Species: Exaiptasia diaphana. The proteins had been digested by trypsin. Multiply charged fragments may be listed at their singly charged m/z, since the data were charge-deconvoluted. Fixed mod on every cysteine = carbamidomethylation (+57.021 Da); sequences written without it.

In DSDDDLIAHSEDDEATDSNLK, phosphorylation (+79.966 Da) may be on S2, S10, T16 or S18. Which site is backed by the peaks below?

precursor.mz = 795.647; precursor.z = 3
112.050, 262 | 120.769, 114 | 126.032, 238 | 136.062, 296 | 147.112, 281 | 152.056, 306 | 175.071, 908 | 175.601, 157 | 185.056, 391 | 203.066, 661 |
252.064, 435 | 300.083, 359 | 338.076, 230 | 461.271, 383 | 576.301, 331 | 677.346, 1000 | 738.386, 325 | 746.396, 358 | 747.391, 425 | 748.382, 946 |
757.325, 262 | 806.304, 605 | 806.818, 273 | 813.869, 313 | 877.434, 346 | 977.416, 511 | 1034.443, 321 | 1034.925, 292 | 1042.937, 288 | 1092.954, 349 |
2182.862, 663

On the basis of y6 at 677.346 and y7 at 748.382, the site that fits is S10, not T16. Looking at b2 at 203.066, y14++ at 806.304 and y19 at 2182.862, the match is with S10, not with S2. Take y4 at 461.271, y6 at 677.346 and y7 at 748.382: this evidence fits S10 and not S18. DSDDDLIAHS(ph)EDDEATDSNLK, modified at S10.

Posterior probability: 0.99
Ions assigned:
mz,ion
147.112,y1
175.071,a2
185.056,b2-H2O
203.066,b2
300.083,b3-H2O
461.271,y4
576.301,y5
677.346,y6
748.382,y7
757.325,y14-H3PO4++
806.304,y14++
813.869,y15-H3PO4++
1042.937,y19-H3PO4++
2182.862,y19